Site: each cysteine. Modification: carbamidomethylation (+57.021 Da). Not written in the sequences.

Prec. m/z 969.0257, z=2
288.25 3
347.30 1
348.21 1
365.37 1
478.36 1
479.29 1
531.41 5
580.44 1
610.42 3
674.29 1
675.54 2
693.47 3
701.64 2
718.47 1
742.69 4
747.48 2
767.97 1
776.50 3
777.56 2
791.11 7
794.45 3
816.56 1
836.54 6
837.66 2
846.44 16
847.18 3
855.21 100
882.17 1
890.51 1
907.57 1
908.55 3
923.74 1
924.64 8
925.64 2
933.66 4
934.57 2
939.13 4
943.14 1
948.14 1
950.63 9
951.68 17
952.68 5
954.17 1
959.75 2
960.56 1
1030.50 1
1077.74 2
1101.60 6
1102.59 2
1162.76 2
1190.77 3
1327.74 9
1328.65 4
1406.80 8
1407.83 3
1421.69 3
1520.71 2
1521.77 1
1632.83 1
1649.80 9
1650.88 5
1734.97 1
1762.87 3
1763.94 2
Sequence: VEKPRPEAAVISENEIR - 0.99
Calculated mass: 1936.0378 Da
Mass error: -0.5 ppm
Intensity explained: 69%
Bond coverage: 10 of 16
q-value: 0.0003
Order taken from the database: V1-E2, P6-E7, A9-I11, S12-E13, N14-E15
Ions assigned:
288.25 3 y2
347.30 1 ?
348.21 1 ?
365.37 1 ?
478.36 1 ?
479.29 1 ?
531.41 5 y4
580.44 1 ?
610.42 3 b5
674.29 1 ?
675.54 2 ?
693.47 3 ?
701.64 2 ?
718.47 1 ?
742.69 4 y13^2
747.48 2 y6
767.97 1 ?
776.50 3 ?
777.56 2 ?
791.11 7 y14^2
794.45 3 ?
816.56 1 ?
836.54 6 b7
837.66 2 b7 iso1
846.44 16 y15-H2O^2 or y15-NH3^2
847.18 3 ?
855.21 100 y15^2
882.17 1 ?
890.51 1 ?
907.57 1 b8
908.55 3 ?
923.74 1 ?
924.64 8 ?
925.64 2 ?
933.66 4 ?
934.57 2 ?
939.13 4 ?
943.14 1 ?
948.14 1 ?
950.63 9 a9
951.68 17 ?
952.68 5 ?
954.17 1 ?
959.75 2 ?
960.56 1 ?
1030.50 1 ?
1077.74 2 ?
1101.60 6 y10
1102.59 2 y10 iso1
1162.76 2 ?
1190.77 3 b11
1327.74 9 y12
1328.65 4 y12 iso1
1406.80 8 b13
1407.83 3 b13 iso1
1421.69 3 ?
1520.71 2 ?
1521.77 1 ?
1632.83 1 ?
1649.80 9 b15
1650.88 5 b15 iso1
1734.97 1 ?
1762.87 3 b16
1763.94 2 b16 iso1

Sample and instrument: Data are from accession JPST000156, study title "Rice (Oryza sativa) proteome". Sample organism: Oryza sativa. Tryptic digests of cultured rice cell proteins, optionally fractionated by SCX or IEF; nanoLC-MS/MS on an LTQ Orbitrap hybrid ion trap-orbitrap. Sample conditions: material: undifferentiated cultured cells; extract: tryptic digest. The digestion used trypsin. Note that the instrument was LTQ Orbitrap. MS2 resolution: low (0.5 m/z tolerance).